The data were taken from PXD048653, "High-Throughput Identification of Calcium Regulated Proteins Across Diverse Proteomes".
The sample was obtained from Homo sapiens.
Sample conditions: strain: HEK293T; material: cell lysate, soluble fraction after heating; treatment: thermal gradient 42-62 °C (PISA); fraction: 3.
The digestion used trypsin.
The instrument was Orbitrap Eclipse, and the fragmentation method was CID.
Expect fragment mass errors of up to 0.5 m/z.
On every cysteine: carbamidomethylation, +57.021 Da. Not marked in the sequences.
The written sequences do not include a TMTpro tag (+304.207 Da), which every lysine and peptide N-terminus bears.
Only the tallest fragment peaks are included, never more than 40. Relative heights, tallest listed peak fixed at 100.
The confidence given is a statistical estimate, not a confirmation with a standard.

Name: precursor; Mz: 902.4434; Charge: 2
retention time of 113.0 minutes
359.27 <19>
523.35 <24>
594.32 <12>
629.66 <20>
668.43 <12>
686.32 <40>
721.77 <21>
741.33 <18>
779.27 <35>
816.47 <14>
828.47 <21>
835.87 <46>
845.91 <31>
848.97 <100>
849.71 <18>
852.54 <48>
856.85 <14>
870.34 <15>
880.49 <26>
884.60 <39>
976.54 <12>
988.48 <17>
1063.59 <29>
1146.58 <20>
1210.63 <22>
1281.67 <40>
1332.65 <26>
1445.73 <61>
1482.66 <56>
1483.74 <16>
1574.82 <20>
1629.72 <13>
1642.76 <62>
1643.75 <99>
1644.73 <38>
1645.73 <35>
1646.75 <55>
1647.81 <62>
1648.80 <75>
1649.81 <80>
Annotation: 359.27 y3 | 523.35 b1 | 594.32 b2 | 741.33 b3 | 816.47 y7 | 828.47 b4 | 976.54 y8 | 988.48 b5 | 1063.59 y9 | 1146.58 b7 | 1210.63 y10 | 1281.67 y11 | 1332.65 b8 | 1445.73 b9 | 1629.72 b11
Candidate: W[Dioxidation]AFSCGTWLPSR (confidence 90%)
Modifications: dioxidation on W1 | Molecular formula: C76[13C]7H119N19[15N]2O22S | Calculated mass: 1802.8735 Da | Protein match: L-aminoadipate-semialdehyde dehydrogenase-phosphopantetheinyl transferase (AASDHPPT, Q9NRN7) | Protein's organism: Homo sapiens | Neutral mass: 1802.872 Da | Order taken from the database: G6-T7, P10-S11